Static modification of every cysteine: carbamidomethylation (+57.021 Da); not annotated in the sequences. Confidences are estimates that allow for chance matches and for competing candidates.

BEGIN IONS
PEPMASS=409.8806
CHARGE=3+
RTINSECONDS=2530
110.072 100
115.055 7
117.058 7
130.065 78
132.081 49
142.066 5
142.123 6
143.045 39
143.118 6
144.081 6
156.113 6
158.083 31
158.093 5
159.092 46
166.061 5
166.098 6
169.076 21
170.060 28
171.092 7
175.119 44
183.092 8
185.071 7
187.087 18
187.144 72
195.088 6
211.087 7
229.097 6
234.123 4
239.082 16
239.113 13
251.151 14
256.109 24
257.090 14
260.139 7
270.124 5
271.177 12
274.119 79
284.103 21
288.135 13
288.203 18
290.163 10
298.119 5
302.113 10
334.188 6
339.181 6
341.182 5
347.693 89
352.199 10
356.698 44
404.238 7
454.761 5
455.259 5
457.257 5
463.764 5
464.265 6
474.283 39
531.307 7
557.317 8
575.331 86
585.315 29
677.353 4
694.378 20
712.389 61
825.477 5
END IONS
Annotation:
| m/z | ion |
|---|---|
| 110.072 | Imm-H |
| 347.693 | y5-H2O++ |
| 575.331 | y4 |
| 274.119 | a2 |
| 712.389 | y5 |
| 159.092 | Imm-W |
| 356.698 | y5++ |
| 175.119 | y1 |
| 474.283 | y3 |
| 284.103 | b2-H2O |
| 694.378 | y5-H2O |
| 288.203 | y2 |
| 251.151 | int IH |
| 288.135 | int WT |
| 239.113 | int HT |
| 271.177 | y2-NH3 |
| 302.113 | b2 |
| 352.199 | int TIH |
| 557.317 | y4-H2O |
| 404.238 | y6-H2O++ |
| 260.139 | int WT-CO |
| 334.188 | int TIH-H2O |
| 457.257 | y3-NH3 |
| 455.259 | y7-H2O++ 13C |
| 825.477 | y6 |
| 270.124 | int WT-H2O |
| 454.761 | y7-H2O++ |
| 158.093 | y1-NH3 |
| 463.764 | y7++ |
Ranked matches:
1. N[+0.9840]WTIHTWIR [almost certain, 99%]
Modified residues: deamidation on N1
Chemical formula: C58H82N16O14
Mass error: +0.3 ppm
Bonds covered: 7 of 8
Protein: Small ribosomal subunit protein mS27 (MRPS27, Q92552)
Position in protein: 106-114
Species: Homo sapiens
Observed mass: 1226.620 Da

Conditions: Source species: Homo sapiens. Digestion: trypsin. Fragmentation type: HCD.